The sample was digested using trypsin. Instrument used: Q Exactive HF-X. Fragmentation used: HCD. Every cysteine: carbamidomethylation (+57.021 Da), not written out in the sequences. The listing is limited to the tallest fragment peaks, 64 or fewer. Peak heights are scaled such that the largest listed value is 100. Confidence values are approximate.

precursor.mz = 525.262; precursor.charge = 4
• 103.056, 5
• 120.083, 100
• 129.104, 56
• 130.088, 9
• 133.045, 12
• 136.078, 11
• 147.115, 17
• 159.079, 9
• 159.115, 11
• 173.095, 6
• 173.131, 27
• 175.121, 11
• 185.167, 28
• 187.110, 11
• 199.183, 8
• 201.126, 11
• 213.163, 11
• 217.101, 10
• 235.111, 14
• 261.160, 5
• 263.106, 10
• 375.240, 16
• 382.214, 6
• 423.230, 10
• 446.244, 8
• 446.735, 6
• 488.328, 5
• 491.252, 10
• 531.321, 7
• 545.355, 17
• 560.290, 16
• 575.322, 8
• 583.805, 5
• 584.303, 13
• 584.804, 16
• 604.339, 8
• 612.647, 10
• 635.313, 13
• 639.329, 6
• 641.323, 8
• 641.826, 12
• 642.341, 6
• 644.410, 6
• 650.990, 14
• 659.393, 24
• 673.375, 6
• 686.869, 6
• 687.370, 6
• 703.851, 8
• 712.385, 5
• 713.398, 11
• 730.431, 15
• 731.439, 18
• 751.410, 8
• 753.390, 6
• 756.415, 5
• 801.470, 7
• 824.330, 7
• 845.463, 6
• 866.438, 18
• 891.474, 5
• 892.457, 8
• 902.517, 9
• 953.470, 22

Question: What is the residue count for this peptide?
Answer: Residue count: 19.

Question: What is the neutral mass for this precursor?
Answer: The neutral mass is 2097.019 Da, from (m/z − 1.00728) × 4.

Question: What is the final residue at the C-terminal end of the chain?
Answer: Lysine, written K.

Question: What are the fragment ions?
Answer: 120.083 (immonium F), 129.104 (y1-H2O+), 130.088 (y1-NH3+), 147.115 (y1+), 235.111 (a2+), 263.106 (b2+), 423.230 (y3+), 446.735 (y7++), 560.290 (y10++), 612.647 (y17+++), 635.313 (y5+), 639.329 (y12++), 650.990 (y18+++), 703.851 (y13++), 753.390 (y14++), 866.438 (y16-NH3++), 892.457 (y7+)

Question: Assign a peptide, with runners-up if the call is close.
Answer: FDSDKVESAGGIKEPDFEK, very high, 99%
Likely interfering peptide: KYPNGITAANGLTVR/3 at m/z 525.63, with 175.121 (y1+), 375.240 (y3+), 488.328 (y4+), 659.393 (y6+), 673.375 (b6+), 730.431 (y7+), 801.470 (y8+), 845.463 (b8+), 902.517 (y9+)